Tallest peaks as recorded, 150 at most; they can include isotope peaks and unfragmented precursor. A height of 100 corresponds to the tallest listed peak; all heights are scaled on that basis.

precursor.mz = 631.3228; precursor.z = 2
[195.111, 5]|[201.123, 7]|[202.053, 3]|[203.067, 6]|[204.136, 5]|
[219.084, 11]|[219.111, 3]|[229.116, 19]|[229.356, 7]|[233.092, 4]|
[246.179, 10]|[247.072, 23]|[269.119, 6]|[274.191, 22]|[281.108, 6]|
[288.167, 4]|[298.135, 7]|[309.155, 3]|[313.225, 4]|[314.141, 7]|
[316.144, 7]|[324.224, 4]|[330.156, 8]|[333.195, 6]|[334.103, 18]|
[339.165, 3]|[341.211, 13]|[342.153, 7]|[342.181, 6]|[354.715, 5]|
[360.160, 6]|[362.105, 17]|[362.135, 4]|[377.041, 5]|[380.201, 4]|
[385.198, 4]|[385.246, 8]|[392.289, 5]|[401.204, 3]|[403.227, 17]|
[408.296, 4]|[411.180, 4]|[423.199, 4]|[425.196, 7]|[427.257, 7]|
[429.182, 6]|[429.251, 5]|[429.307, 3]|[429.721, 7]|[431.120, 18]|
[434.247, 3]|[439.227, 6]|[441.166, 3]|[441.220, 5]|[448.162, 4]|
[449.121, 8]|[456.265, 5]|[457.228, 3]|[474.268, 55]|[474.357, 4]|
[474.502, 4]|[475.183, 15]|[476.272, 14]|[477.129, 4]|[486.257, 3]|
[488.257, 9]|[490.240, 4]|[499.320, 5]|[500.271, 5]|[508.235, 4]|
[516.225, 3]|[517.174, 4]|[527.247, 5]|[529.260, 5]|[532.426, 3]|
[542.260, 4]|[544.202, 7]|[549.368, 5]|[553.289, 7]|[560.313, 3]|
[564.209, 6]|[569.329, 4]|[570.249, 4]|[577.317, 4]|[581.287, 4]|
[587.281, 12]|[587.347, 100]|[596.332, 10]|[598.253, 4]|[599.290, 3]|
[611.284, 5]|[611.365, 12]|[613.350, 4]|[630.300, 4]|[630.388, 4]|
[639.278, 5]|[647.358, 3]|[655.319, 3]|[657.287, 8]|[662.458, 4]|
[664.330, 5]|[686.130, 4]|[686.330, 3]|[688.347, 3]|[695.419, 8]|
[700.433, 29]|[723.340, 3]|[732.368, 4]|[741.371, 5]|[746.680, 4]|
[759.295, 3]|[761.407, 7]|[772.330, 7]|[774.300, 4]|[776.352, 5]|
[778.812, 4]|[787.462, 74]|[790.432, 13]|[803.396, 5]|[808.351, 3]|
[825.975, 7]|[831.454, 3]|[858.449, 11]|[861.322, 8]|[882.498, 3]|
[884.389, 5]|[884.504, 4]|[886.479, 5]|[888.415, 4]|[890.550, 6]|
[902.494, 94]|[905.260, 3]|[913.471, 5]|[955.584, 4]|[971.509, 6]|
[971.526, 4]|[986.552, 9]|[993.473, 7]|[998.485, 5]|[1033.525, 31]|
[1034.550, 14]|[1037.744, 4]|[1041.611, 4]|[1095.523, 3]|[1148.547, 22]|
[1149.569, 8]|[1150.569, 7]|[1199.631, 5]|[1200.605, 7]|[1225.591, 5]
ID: LDMDSIIAEVR
Confidence in the match: firm, 99%
PTMs: none | Calculated monoisotopic mass: 1260.6384 Da | Precursor error: -5.8 ppm | Explained intensity: 44% | Cleavages seen: 9 of 10 | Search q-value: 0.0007 | Observed mass: 1260.631 Da | Specificity: one end was not made by the enzyme | Residues the ladder does not order: V10-R11
Annotated peaks: [(201.123, "a(2)"), (229.116, "b(2)"), (247.072, "internal-DM"), (274.191, "y(2)"), (334.103, "internal-MDS"), (342.153, "b(3)-18"), (360.160, "b(3)"), (385.246, "internal-SIIA"), (403.227, "y(3)"), (456.265, "y(4)-18"), (474.268, "y(4)"), (475.183, "b(4)"), (544.202, "b(5)-18"), (569.329, "y(5)-18"), (587.347, "y(5)"), (657.287, "b(6)-18"), (700.433, "y(6)"), (787.462, "y(7)"), (902.494, "y(8)"), (1033.525, "y(9)"), (1148.547, "y(10)")]

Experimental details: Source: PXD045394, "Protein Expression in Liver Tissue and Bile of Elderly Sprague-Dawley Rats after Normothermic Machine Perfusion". The sample under study is from Rattus norvegicus. Experimental condition: strain: Sprague-Dawley; material: liver tissue. Protease: trypsin. Instrument used: impact II.